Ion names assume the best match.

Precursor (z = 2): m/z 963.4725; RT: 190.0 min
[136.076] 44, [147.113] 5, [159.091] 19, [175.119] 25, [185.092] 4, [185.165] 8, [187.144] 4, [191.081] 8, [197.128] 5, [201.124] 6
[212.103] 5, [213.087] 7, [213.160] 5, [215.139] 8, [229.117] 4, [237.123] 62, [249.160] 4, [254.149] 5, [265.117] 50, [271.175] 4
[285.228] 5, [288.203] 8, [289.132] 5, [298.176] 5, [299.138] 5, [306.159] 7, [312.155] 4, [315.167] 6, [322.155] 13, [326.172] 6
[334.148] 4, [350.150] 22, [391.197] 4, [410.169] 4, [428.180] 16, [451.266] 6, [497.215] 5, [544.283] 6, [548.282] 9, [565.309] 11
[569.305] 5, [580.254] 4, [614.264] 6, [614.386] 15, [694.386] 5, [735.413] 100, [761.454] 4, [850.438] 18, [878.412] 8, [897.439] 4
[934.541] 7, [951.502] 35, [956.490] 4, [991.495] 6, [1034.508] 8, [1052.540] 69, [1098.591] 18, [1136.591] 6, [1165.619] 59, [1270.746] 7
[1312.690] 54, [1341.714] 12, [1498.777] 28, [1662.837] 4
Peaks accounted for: 175.12 (y1); 288.20 (y2); 451.27 (y3); 565.31 (y4); 735.41 (y6); 850.44 (y7); 1052.54 (y9); 1165.62 (y10); 1312.69 (y11); 1498.78 (y12); 265.12 (b2); 428.18 (b3); 614.26 (b4); 271.18 (y2-NH3); 548.28 (y4-NH3); 410.17 (b3-H2O); 237.12 (a2); 187.14 (int LT-CO); 197.13 (int LT-H2O); 215.14 (int LT); 322.16 (int YW-CO); 350.15 (int YW); 391.20 (int INY); 497.22 (int YWF); 136.08 (Y immonium); 159.09 (W immonium)
Top hit: TYYWFLTTDGINYLR
Estimated confidence: very high
Error: -2.9 ppm
Matched intensity: 71%
Bond coverage: 11 of 14
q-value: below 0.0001
Observed mass: 1924.930 Da

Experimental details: Species sampled: Schistosoma mansoni. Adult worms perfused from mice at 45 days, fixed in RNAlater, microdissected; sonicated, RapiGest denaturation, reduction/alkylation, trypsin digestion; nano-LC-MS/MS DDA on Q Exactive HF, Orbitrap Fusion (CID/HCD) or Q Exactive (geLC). Sample conditions: material: male head; time: adult, 45 days after mouse infection; sex: male. Peptides were produced with trypsin as the protease.